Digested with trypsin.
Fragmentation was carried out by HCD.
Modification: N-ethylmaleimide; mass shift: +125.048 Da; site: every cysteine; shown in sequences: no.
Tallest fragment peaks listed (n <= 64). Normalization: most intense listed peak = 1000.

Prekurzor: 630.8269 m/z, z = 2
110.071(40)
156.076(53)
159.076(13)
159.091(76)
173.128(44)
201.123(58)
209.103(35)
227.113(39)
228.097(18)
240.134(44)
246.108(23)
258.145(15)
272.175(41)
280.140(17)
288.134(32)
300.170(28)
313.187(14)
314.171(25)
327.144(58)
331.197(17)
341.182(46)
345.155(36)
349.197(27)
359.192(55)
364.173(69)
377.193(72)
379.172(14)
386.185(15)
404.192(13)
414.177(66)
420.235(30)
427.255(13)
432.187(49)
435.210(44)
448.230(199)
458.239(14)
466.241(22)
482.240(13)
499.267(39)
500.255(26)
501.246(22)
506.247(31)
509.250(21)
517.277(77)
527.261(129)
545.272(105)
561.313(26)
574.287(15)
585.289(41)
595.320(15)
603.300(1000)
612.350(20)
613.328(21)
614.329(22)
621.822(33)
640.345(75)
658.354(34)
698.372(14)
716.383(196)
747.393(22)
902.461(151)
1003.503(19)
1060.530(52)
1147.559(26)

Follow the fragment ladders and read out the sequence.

Precursor record: m/z 630.8269 | charge 2+ | neutral mass 1259.639 Da.

y ladder from the C-terminus, baseline water + proton = 19.018:
y1 156.076: +137.058 = H
y2 227.113: +71.037 = A
y3 364.173: +137.060 = H
y4 435.210: +71.037 = A
y5 506.247: +71.037 = A
y6 603.300: +97.053 = P
y7 716.383: +113.083 = L/I
y8 902.461: +186.078 = W
y9 1003.503: +101.042 = T
y10 1060.530: +57.027 = G
y11 1147.559: +87.029 = S
Last y ion to whole peptide (MH+): 113.09 = L/I

From the N-terminus, the b series, with one proton (1.007) as its origin:
b2 201.123: +200.116 = a gap (could be L/I + S, or T + V, in either order)
b3 258.145: +57.022 = G
b4 359.192: +101.047 = T
b5 545.272: +186.080 = W
b6 658.354: +113.082 = L/I

matched_peptide = LSGTWIPAAHAH; calculated_mass = 1259.641 Da. Note that the steps do not separate L from I.

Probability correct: 99%
What each peak is:
- 156.08: y1
- 227.11: y2
- 364.17: y3
- 435.21: y4
- 506.25: y5
- 603.30: y6
- 716.38: y7
- 902.46: y8
- 1003.50: y9
- 1060.53: y10
- 1147.56: y11
- 574.29: y11²⁺
- 201.12: b2
- 258.15: b3
- 359.19: b4
- 545.27: b5
- 658.35: b6
- 209.10: y2-H2O
- 240.13: b3-H2O
- 341.18: b4-H2O
- 527.26: b5-H2O
- 640.35: b6-H2O
- 173.13: a2
- 331.20: a4
- 517.28: a5
- 621.82: p-H2O²⁺
- 159.08: int(GT)
- 228.10: int(SGT-H2O)
- 246.11: int(SGT)
- 272.18: int(WI-CO)
- 280.14: int(AAH)
- 288.13: int(TW)
- 300.17: int(WI)
- 327.14: int(GTW-H2O)
- 345.16: int(GTW)
- 377.19: int(PAAH)
- 432.19: int(SGTW)
- 448.23: int(PAAHA)
- 458.24: int(GTWI)
- 110.07: imm(H)
- 159.09: imm(W)